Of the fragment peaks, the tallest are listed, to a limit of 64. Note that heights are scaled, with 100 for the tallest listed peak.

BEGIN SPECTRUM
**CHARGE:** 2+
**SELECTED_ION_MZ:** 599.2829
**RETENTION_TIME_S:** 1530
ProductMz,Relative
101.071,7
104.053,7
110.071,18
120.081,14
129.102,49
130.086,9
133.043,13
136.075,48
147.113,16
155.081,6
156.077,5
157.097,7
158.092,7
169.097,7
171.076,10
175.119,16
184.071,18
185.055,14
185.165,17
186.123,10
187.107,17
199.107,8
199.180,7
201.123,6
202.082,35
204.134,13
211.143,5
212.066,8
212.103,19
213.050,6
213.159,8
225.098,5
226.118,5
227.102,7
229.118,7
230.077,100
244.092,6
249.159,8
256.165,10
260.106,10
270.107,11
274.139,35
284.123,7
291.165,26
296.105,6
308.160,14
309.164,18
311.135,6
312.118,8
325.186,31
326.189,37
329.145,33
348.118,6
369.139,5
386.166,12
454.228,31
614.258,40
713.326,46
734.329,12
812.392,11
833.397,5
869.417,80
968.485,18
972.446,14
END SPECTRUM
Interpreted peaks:
147.113 y(1)
204.134 y(2)
291.165 y(3)
454.228 y(4)
614.258 y(5)
713.326 y(6)
812.392 y(7)
869.417 y(8)
968.485 y(9)
230.077 b(2)
329.145 b(3)
386.166 b(4)
129.102 y(1)-18
130.086 y(1)-17
186.123 y(2)-18
187.107 y(2)-17
274.139 y(3)-17
212.066 b(2)-18
213.050 b(2)-17
311.135 b(3)-18
312.118 b(3)-17
369.139 b(4)-17
202.082 a(2)
157.097 int. VG
256.165 int. VGV
260.106 int. VC[Carbamidomethyl]
133.043 imm C(cam)
136.075 imm Y
Rank 1: NDVGVVC[Carbamidomethyl]YSGK
Confidence in the match: 99%
Alternative assignments: none
Formula: C50H80N14O18S
Calculated mass: 1196.5496 Da
Matched intensity: 64%
Backbone bonds with an ion: 9 of 10
Source protein: Deleted in malignant brain tumors 1 protein-like isoform X1 (LOC116298698, A0A6P8ICZ4)
Observed mass: 1196.551 Da
Residues the ladder does not order: N1-D2

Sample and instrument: The sample is from Actinia fragacea. The sample: extract: SDT buffer protein extract, trypsin digest. The digestion used trypsin. Measurements were performed with Q Exactive HF as the instrument.